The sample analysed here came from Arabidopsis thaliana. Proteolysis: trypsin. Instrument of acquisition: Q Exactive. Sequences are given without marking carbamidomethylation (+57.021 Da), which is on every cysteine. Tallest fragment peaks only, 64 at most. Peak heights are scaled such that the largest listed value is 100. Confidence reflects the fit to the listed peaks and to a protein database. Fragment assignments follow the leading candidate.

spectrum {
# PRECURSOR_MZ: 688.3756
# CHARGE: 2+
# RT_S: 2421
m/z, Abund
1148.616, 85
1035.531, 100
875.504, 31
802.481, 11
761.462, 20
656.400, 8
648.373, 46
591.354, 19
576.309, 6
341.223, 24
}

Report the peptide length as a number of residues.
The peptide has 12 residues.

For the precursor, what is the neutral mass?
By the relation M = (m/z − 1.00728) × 2, M is 1374.737 Da.

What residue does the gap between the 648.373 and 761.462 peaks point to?
Observed difference: 113.089. Matching residue: leucine or isoleucine (L/I). Residue mass: 113.084.

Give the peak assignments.
591.354 = y5; 648.373 = y6; 761.462 = y7; 875.504 = y8; 1035.531 = y9; 1148.616 = y10; 341.223 = b3

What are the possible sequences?
NLLCNLGPSFIK (99%)

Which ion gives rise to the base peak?
Peak at m/z 1035.531, assigned y9: the last 9 residues (CNLGPSFIK), charge 1+.

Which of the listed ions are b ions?
b3.

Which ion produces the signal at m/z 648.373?
m/z 648.373: y6, the last 6 residues (GPSFIK), charge 1+.